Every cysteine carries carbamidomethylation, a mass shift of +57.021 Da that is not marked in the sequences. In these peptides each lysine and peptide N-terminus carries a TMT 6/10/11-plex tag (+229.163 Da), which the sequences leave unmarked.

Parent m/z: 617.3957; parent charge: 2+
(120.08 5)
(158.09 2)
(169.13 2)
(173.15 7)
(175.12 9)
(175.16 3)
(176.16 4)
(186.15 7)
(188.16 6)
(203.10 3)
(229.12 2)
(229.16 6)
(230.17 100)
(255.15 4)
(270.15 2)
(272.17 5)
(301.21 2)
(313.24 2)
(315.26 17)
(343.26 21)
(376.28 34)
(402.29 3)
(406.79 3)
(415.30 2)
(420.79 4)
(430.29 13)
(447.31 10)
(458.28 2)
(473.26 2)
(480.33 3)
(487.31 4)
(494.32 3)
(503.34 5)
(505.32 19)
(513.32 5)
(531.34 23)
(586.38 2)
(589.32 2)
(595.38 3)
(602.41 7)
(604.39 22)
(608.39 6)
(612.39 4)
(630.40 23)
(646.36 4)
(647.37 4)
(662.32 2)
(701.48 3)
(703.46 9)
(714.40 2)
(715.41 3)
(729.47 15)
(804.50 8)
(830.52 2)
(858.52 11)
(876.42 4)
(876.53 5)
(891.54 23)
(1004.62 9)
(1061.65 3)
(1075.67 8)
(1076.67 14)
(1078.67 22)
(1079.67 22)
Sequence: LSTVVEK (0.99)
Formula: C50[13C]8H102N10[15N]2O16
Calculated monoisotopic mass: 1232.7746 Da
Intensity explained: 65%
Cleavages seen: 6 of 6
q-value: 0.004
Neutral mass: 1232.777 Da
Stretches of unproven order: none
Ion assignments: y1 +K (376.28) | y2 +E (505.32) | y3 +V (604.39) | y4 +V (703.46) | y5 +T (804.50) | y6 +S (891.54) | b1 +L (343.26) | b2 +S (430.29) | b3 +T (531.34) | b4 +V (630.40) | b5 +V (729.47) | b6 +E (858.52) | y2-H2O (487.31) | y3-H2O (586.38) | b3-H2O (513.32) | b4-H2O (612.39) | a1 (315.26) | a2 (402.29) | a3 (503.34) | a4 (602.41) | a5 (701.48) | a6 (830.52) | p-H2O^2 (608.39) | int(VE) (229.12) | tag ion (230.17)

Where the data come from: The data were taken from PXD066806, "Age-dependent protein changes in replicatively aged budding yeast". Origin (species): Saccharomyces cerevisiae. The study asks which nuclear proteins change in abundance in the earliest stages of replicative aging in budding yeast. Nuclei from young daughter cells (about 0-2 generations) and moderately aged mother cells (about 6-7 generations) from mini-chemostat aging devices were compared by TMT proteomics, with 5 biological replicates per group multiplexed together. Sample details: strain: BY4743 (diploid); material: isolated nuclei. Peptides were generated by digestion with trypsin. Acquisition was done on Q Exactive.